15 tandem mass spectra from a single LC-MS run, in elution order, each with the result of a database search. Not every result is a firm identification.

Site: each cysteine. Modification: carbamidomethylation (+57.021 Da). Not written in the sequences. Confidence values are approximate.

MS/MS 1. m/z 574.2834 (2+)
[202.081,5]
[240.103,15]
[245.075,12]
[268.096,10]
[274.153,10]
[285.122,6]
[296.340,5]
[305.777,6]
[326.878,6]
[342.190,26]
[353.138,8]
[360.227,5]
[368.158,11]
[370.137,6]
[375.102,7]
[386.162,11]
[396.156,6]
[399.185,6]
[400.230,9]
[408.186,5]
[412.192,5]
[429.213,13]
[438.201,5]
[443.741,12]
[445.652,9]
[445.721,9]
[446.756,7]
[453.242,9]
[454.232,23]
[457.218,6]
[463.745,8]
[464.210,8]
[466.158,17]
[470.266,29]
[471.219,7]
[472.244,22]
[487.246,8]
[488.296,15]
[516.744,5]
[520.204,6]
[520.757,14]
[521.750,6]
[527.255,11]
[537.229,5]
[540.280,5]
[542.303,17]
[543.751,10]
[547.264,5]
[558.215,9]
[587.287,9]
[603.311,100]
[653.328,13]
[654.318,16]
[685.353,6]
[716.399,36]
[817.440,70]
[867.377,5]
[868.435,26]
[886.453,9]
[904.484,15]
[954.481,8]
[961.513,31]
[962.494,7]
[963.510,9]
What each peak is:
360.227: y3+
488.296: y4+
603.311: y5+
716.399: y6+
817.440: y7+
904.484: y8+
961.513: y9+
400.230: y7-H2O++
886.453: y8-H2O+
443.741: y8-H2O++
472.244: y9-H2O++
527.255: b6-H2O+
What it could be:
1. ADGSTIN[Deamidated]QNVK (75%)
2. ADGSTINQ[Deamidated]NVK (10%)
3. ADGSTINQN[Deamidated]VK (10%)

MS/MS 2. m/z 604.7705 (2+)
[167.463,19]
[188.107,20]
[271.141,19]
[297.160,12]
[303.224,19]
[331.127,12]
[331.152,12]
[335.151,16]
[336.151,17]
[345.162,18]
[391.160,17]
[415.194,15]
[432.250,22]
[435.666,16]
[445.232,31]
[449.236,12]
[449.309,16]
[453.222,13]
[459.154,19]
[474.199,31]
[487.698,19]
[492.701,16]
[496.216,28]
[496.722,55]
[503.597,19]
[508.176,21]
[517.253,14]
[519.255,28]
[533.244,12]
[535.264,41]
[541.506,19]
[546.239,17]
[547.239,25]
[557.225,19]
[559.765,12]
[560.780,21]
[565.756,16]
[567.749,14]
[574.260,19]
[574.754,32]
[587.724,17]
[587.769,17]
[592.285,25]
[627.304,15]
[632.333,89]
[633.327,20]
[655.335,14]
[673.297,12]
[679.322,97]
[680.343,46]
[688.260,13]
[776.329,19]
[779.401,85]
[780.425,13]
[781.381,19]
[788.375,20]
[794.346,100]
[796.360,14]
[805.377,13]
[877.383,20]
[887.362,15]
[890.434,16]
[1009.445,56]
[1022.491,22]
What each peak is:
335.151: y2+
535.264: y4+
592.285: y5+
679.322: y6+
794.346: y7+
1009.445: y9+
415.194: b4+
517.253: y4-H2O+
331.152: y6-H2O++
776.329: y7-H2O+
877.383: y8-H2O+
496.216: y9-H2O++
546.239: y10-NH3++
331.127: int. NTD
What it could be:
1. [Carbamyl]-GVNTDSGSICR (85%)

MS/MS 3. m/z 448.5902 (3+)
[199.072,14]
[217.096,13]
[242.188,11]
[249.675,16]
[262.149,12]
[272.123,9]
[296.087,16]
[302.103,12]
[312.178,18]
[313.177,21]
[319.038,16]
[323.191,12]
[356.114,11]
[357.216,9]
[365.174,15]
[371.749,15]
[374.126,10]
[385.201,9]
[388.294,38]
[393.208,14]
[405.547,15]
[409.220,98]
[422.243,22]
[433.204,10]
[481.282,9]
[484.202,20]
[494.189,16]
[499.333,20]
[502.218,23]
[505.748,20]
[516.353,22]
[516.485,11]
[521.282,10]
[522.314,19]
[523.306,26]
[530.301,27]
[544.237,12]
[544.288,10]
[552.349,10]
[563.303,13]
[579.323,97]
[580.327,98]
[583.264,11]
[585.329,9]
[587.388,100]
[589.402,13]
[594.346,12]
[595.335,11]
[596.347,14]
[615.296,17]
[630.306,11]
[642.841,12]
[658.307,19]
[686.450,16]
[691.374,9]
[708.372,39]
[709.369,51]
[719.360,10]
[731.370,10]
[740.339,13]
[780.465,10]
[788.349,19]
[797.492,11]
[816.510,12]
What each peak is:
388.294: y3+
516.353: y4+
587.388: y5+
686.450: y6+
594.346: y10++
658.307: b5+
499.333: y4-NH3+
797.492: y7-H2O+
521.282: y9-H2O++
585.329: y10-H2O++
740.339: b6-NH3+
502.218: int. KDEE
What it could be:
1. [Carbamyl]-LKDEEVAQLKK (30%)
2. LK[Carbamyl]DEEVAQLKK (10%)

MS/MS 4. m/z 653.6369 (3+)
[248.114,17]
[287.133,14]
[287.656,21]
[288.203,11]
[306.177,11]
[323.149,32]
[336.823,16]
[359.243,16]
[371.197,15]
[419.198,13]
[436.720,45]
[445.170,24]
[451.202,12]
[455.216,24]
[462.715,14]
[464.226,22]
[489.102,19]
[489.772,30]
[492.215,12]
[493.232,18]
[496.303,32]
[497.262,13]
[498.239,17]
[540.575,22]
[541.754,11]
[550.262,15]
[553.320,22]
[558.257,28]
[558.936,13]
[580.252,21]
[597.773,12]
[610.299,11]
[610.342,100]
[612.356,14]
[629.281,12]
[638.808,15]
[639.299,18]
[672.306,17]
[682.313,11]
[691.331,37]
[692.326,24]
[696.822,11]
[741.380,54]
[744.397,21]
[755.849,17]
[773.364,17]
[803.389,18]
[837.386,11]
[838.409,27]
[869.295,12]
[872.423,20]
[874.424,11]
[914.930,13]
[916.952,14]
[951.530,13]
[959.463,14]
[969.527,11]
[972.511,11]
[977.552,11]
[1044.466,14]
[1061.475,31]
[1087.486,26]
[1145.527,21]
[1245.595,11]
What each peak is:
288.203: y2+
359.243: y3+
496.303: y4+
553.320: y5+
610.342: y6+
741.380: y7+
371.197: y7++
872.423: y8+
436.720: y8++
1145.527: y11+
691.331: y13++
914.930: y17++
287.133: b3+
1087.486: b10+
682.313: y13-H2O++
323.149: int. GGHA
What it could be:
1. [Carbamyl]-SGVYQHVSGEMMGGHAIR (85%)

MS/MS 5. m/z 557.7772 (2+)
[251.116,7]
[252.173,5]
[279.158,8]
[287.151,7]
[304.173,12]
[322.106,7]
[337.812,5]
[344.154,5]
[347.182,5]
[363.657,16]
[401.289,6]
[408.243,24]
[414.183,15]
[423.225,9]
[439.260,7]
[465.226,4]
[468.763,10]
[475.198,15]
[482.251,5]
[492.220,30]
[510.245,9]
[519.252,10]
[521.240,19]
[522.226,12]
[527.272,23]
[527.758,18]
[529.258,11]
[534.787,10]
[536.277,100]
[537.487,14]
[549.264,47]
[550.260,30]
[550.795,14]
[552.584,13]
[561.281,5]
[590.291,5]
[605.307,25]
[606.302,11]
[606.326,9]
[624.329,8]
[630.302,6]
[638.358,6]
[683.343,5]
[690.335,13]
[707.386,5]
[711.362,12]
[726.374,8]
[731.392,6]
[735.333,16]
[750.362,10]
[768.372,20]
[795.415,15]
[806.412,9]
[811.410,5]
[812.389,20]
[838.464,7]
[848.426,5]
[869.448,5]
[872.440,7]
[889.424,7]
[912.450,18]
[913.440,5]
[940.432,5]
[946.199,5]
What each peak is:
492.220: y4+
605.307: y5+
768.372: y6+
347.182: b2+
510.245: b3+
940.432: b7+
344.154: y3-NH3+
475.198: y4-NH3+
750.362: y6-H2O+
606.302: b4-NH3+
482.251: a3+
549.264: p-NH3++
What it could be:
1. [Carbamyl]-FRYLMGER (85%)

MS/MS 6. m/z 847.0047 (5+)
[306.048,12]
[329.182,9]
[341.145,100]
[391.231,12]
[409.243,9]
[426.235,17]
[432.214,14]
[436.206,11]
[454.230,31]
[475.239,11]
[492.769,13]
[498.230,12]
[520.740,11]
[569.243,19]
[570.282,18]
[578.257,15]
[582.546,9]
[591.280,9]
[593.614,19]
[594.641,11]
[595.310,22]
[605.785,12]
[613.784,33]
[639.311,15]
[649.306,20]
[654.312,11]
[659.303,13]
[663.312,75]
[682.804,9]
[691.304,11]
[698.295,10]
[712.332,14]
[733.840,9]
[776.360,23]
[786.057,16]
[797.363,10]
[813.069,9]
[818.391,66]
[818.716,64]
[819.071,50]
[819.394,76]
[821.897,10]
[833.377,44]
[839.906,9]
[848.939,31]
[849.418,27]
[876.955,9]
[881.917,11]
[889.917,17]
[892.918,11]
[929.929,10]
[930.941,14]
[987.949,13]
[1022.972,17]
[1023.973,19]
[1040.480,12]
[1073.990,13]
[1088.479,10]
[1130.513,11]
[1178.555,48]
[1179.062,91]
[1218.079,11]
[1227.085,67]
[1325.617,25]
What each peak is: none made
What it could be: none found

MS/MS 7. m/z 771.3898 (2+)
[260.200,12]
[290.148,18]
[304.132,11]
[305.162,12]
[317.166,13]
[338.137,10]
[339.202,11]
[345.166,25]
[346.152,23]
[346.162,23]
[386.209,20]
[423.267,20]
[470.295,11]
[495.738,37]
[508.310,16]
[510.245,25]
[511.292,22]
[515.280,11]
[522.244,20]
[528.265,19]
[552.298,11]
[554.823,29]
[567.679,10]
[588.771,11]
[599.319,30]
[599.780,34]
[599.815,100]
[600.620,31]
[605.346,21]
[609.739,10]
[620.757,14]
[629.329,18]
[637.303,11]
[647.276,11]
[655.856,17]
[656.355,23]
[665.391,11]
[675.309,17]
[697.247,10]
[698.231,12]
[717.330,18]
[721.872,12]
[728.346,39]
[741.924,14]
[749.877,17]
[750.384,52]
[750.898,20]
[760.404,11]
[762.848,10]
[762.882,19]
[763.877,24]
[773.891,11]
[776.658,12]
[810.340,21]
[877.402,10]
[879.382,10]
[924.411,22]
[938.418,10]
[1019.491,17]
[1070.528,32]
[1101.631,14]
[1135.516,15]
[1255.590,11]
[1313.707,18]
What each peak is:
260.200: y2+
423.267: y3+
552.298: y4+
665.391: y5+
599.319: y10++
655.856: y11++
345.166: b3+
675.309: b6+
877.402: b8+
495.738: b9++
728.346: b7-H2O+
317.166: a3+
762.882: p-NH3++
656.355: y11++ iso1
What it could be:
1. [Carbamyl]-GMLKDSAMLEYLK (85%)

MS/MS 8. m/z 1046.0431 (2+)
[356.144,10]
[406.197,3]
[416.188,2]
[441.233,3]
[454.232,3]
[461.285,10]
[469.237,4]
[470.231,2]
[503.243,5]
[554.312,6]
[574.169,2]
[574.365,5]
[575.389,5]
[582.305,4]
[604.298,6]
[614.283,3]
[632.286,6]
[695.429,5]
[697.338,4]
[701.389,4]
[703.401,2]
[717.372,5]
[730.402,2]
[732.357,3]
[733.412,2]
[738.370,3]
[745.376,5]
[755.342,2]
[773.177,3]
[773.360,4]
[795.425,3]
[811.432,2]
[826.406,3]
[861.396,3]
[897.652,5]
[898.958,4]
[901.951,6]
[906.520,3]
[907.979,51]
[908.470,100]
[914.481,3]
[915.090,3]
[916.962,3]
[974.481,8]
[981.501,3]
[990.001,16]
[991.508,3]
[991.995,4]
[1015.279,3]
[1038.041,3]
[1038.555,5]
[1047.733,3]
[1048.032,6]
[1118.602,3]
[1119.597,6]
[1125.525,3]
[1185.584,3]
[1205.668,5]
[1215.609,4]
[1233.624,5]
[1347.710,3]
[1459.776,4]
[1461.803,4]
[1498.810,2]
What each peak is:
461.285: y3+
574.365: y4+
703.401: y5+
1118.602: y8+
1233.624: y9+
1459.776: y11+
730.402: y11++
907.979: y14++
503.243: b4+
632.286: b5+
745.376: b6+
1215.609: y9-H2O+
898.958: y14-H2O++
614.283: b5-H2O+
1185.584: b10-NH3+
604.298: a5+
356.144: int. PEE
416.188: int. TQW
697.338: int. PEEILD
What it could be:
1. LYPEEILDTQWELWKK (99%)

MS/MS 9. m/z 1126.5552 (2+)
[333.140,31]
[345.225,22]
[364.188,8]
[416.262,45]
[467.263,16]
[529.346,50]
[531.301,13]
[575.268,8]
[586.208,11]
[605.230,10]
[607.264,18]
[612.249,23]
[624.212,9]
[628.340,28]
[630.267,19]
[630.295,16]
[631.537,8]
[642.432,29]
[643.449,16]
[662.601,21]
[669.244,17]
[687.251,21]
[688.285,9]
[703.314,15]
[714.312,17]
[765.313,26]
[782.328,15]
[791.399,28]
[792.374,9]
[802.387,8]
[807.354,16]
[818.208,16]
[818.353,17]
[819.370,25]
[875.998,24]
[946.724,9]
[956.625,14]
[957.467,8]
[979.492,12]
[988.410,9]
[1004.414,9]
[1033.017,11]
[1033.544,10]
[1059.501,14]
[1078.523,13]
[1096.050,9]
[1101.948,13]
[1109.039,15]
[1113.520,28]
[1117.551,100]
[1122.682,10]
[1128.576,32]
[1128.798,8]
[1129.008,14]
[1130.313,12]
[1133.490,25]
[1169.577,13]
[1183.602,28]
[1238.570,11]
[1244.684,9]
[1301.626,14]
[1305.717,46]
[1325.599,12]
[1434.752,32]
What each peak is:
345.225: y3+
416.262: y4+
529.346: y5+
642.432: y6+
1305.717: y12+
1434.752: y13+
818.353: b8+
1004.414: b10+
586.208: b6-H2O+
1117.551: p-H2O++
What it could be:
1. STN[Deamidated]GDQTIEGEYNTVLLAIGR (75%)
2. STNGDQ[Deamidated]TIEGEYNTVLLAIGR (5%)

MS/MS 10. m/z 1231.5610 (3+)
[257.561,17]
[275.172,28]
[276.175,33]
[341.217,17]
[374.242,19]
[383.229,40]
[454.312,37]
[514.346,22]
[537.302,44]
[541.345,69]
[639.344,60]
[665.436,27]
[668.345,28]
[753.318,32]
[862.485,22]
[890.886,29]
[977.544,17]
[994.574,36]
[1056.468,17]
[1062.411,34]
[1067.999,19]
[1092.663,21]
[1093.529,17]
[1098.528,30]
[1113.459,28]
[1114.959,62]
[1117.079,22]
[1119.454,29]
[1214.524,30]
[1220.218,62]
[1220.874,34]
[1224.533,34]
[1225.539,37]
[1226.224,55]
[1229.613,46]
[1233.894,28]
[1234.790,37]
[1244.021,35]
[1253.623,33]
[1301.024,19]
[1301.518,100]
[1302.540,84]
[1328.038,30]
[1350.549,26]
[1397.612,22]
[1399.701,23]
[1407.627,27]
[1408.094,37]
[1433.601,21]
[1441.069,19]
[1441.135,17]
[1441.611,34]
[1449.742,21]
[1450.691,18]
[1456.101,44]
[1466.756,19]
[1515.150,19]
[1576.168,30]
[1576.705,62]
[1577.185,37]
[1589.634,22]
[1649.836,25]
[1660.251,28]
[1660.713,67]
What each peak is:
275.172: y2+
374.242: y3+
537.302: y4+
1229.613: y10+
890.886: y16++
1301.024: y23++
1350.549: y24++
341.217: b3+
541.345: b5+
1092.663: b10+
1466.756: b13+
862.485: b8-H2O+
1449.742: b13-NH3+
1225.539: p-H2O+++
What it could be:
1. LLNLSPQNLVDCVSEN[Deamidated]DGCGGGYMTNAFQYVQK (40%)
2. LLNLSPQN[Deamidated]LVDCVSENDGCGGGYMTNAFQYVQK (20%)
3. LLNLSPQ[Deamidated]NLVDCVSENDGCGGGYMTNAFQYVQK (15%)

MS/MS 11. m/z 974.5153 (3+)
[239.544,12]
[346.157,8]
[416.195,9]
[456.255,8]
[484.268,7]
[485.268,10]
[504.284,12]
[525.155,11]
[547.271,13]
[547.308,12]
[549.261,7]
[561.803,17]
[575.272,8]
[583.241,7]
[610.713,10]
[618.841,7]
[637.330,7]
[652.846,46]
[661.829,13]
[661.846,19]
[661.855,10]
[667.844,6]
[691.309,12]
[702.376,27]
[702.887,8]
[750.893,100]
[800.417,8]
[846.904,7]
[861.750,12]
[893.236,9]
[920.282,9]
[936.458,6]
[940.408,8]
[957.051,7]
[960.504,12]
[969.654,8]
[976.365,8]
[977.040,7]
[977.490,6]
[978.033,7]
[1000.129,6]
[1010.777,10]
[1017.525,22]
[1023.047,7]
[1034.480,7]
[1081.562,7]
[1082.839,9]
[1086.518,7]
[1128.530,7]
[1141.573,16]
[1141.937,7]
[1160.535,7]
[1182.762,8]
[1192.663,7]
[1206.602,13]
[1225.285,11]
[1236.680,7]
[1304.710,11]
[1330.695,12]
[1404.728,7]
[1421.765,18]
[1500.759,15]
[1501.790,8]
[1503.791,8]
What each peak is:
547.308: y5+
960.504: y9+
1017.525: y10+
702.376: y13++
1500.759: y14+
750.893: y14++
800.417: y15++
504.284: b5+
561.803: b10++
661.855: b12++
1421.765: b13+
1304.710: b12-H2O+
652.846: b12-H2O++
1404.728: b13-NH3+
702.887: b13-NH3++
1501.790: b14-NH3+
What it could be:
1. GLYGIKEDVFLSVPCILGQN[Deamidated]GISDVVK (80%)
2. GLYGIKEDVFLSVPCILGQ[Deamidated]NGISDVVK (5%)

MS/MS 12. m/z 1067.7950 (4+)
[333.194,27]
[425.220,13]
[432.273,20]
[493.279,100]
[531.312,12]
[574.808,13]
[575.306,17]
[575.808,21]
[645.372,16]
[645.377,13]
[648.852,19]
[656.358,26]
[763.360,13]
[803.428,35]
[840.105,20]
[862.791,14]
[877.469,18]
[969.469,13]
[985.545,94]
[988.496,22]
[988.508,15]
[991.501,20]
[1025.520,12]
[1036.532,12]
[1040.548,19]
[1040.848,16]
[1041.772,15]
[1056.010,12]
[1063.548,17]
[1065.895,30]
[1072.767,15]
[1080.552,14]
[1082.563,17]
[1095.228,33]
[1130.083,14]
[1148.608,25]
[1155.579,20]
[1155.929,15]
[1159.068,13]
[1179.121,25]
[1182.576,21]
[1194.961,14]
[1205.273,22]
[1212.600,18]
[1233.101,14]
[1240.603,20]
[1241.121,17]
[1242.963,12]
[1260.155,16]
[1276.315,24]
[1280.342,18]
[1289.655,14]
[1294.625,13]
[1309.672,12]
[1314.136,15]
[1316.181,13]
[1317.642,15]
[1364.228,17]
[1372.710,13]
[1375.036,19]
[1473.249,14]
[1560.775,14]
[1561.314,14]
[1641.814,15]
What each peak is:
333.194: y2+
645.372: y5+
985.545: y9+
493.279: y9++
1148.608: y10+
574.808: y10++
1155.929: y31+++
1276.315: y34+++
656.358: b7+
803.428: b8+
1080.552: b21++
1130.083: b22++
1316.181: b25++
1372.710: b26++
1560.775: b29++
1063.548: p-NH3++++
575.306: y10++ iso1
575.808: y10++ iso2
What it could be:
1. SAPSVTLFPPSTEELSTN[Deamidated]KATVVCLINDFYPGSVNVVWK (35%)
2. SAPSVTLFPPSTEELSTNKATVVCLINDFYPGSVNVVWK picked at isotope +1 (30%)
3. SAPSVTLFPPSTEELSTNKATVVCLIN[Deamidated]DFYPGSVNVVWK (15%)

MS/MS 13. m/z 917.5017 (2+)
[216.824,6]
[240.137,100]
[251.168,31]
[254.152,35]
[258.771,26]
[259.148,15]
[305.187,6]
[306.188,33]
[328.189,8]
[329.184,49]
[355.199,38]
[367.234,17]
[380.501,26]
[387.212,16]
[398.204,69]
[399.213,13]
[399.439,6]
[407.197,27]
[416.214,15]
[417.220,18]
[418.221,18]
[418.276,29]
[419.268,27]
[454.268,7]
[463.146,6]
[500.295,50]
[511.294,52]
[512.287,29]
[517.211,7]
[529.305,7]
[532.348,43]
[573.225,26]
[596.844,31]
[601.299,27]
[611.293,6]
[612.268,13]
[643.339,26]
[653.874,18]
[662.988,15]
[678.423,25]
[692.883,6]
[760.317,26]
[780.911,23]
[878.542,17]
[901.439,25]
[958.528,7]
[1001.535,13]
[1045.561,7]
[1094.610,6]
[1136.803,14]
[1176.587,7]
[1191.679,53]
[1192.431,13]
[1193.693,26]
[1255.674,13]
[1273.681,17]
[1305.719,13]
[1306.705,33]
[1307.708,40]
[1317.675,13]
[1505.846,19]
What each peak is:
305.187: y3+
418.276: y4+
678.423: y6+
878.542: y8+
1094.610: y10+
1191.679: y11+
1305.719: y12+
1505.846: y14+
329.184: b3+
416.214: b4+
529.305: b5+
643.339: b6+
240.137: b2-H2O+
398.204: b4-H2O+
511.294: b5-H2O+
What it could be:
1. [Carbamyl]-TLASLNPESSLFIIASK (90%)

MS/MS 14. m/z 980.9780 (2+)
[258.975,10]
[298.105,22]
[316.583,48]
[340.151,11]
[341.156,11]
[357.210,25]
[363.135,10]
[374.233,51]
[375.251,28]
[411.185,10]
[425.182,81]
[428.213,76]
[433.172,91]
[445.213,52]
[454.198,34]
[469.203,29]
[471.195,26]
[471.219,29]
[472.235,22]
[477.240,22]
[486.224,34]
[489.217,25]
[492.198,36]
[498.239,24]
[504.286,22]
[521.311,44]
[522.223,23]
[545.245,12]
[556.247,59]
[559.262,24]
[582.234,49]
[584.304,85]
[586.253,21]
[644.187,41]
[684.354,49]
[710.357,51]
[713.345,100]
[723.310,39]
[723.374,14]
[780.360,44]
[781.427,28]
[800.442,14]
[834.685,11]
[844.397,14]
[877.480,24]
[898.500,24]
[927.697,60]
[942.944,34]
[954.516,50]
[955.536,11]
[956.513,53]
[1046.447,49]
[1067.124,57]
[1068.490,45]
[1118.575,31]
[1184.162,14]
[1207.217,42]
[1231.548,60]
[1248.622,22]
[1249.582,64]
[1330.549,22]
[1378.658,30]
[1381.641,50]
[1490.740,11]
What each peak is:
374.233: y3+
521.311: y4+
954.516: y8+
1248.622: y10+
1490.740: y12+
471.219: b4+
584.304: b5+
713.345: b6+
844.397: b7+
357.210: y3-NH3+
504.286: y4-NH3+
454.198: b4-NH3+
1046.447: b9-H2O+
425.182: int. NYF
428.213: int. AQDL
486.224: int. QDLE
What it could be:
1. [Carbamyl]-IAQDLEMYGVNYFNIK (40%)

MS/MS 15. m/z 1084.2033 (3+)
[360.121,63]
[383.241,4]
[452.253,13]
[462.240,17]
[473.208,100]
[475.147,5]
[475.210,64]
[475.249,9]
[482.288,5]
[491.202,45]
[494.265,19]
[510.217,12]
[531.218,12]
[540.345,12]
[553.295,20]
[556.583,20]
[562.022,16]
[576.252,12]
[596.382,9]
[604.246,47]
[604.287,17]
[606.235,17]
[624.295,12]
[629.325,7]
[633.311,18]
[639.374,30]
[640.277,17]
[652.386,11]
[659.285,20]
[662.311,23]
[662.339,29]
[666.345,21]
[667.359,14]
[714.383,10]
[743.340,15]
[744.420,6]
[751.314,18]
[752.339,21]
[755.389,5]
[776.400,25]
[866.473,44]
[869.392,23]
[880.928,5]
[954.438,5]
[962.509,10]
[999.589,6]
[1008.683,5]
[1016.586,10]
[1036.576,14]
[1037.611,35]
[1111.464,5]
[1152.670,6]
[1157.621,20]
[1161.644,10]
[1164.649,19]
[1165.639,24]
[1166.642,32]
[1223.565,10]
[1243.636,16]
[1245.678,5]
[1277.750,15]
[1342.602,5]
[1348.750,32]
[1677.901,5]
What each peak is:
666.345: y6+
866.473: y8+
1036.576: y10+
1164.649: y11+
639.374: y12++
1348.750: y13+
360.121: b3+
473.208: b4+
604.246: b5+
751.314: b6+
1111.464: b9-NH3+
576.252: a5+
What it could be:
1. M[Oxidation]TQ[Ammonia-loss]IMFETFNVPAMYVAIQAVLSLYASGR (40%)

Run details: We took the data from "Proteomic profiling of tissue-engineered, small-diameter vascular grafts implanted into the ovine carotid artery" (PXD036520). organism=Ovis aries. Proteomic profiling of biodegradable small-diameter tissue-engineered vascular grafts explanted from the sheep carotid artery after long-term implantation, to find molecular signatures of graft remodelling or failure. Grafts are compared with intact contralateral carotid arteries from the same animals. Peptides were produced with trypsin as the protease. The measurements were made on timsTOF Pro.